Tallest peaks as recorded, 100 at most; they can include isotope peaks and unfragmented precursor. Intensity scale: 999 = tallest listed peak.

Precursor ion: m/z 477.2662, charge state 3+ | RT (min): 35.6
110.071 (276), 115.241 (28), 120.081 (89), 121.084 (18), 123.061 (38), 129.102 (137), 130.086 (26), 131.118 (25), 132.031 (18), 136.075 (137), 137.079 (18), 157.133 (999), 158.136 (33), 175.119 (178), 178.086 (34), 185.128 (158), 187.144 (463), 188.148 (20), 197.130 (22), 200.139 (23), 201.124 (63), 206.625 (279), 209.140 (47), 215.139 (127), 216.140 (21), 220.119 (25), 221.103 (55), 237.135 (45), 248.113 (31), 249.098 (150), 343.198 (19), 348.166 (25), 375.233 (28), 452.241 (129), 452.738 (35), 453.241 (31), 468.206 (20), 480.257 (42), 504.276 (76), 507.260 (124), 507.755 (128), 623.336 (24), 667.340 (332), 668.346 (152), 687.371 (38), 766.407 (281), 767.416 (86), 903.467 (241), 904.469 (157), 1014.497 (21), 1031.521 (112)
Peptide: AITLQHVYESLR (prob. 0.99)
Mods: none
Chemical formula: C64H104N18O19
Mass error: +3.0 ppm
Bond coverage: 8 of 11
Protein: Quinolinate synthase (nadA, Q8TZL3)
Position in protein: 265-276
Protein's organism: Pyrococcus furiosus
Order not shown by the fragments: A1-I2, T3-L4, S10-L11
Labelled peaks:
157.133	a2
187.144	int IT-CO
667.340	y5
766.407	y6
110.071	imm H
903.467	y7
175.119	y1
185.128	b2
904.469	y7 isotope
668.346	y5 isotope
136.075	imm Y
452.241	y7^2
507.755	y8-NH3^2
215.139	int IT
507.260	y8-H2O^2
1031.521	y8
767.416	y6 isotope
504.276	y4
201.124	int SL
209.140	int HV-CO
237.135	int HV
480.257	int TLQH
452.738	y7^2 isotope
158.136	a2 isotope
453.241	y7^2 2nd isotope
375.233	y3
623.336	y10^2
197.130	int IT-H2O
216.140	int IT isotope
1014.497	y8-NH3
188.148	int IT-CO isotope
343.198	int TLQ
137.079	imm Y isotope

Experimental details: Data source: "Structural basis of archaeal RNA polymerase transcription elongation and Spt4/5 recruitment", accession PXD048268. The sample was taken from Pyrococcus furiosus. Sample details: material: His-tag affinity eluate from cell lysate; genotype: His-tagged rpoD (RNA polymerase subunit D); treatment: pulldown bait: His-tagged RNA polymerase; time: 12 hours growth; medium: half-strength SME with yeast extract, peptone, pyruvate; setting: 95 °C, anaerobic. The enzyme used for digestion was trypsin. The instrument was Q Exactive HF.